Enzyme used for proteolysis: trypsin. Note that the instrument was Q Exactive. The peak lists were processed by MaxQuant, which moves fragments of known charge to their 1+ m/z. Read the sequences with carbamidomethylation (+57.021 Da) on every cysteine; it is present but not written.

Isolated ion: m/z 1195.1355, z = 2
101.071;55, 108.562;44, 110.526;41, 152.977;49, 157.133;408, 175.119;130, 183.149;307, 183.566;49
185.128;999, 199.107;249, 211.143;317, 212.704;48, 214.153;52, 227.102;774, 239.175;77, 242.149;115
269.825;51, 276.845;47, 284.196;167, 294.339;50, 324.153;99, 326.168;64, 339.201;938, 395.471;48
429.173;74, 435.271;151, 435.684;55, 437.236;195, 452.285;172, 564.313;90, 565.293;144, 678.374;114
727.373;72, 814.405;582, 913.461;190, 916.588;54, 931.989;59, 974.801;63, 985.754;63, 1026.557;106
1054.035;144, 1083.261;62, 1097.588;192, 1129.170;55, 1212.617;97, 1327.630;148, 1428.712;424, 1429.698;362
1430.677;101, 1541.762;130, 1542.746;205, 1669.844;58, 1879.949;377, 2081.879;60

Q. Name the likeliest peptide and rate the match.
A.
#1 AIVPEPLQITDDALVSYEFIR	almost certain

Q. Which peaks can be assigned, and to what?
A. imm. Q 101.07 | a2 157.13 | y1 175.12 | internal PL-CO 183.15 | b2 185.13 | internal PE-CO 199.11 | internal PL 211.14 | internal LQ-CO 214.15 | internal PE 227.10 | internal LQ 242.15 | b3 284.20 | internal PEP 324.15 | internal VPE 326.17 | internal PLQ 339.20 | y3 435.27 | internal PEPL 437.24 | internal PLQI 452.29 | y4 564.31 | internal PEPLQ 565.29 | internal PEPLQI 678.37 | y5 727.37 | y6 814.41 | y7 913.46 | y16-NH3²⁺ 931.99 | y8 1026.56 | y9 1097.59 | y10 1212.62 | y11 1327.63 | y12 1428.71 | y13 1541.76 | y14 1669.84 | y16 1879.95

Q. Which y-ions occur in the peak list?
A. y1, y3, y4, y5, y6, y7, y8, y9, y10, y11, y12, y13, y14 and y16.

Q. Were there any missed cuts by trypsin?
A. No missed sites.

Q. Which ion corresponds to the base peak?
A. For m/z 185.128, the assignment is b2: the first 2 residues (AI), charge 1+.

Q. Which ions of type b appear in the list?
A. b2 and b3.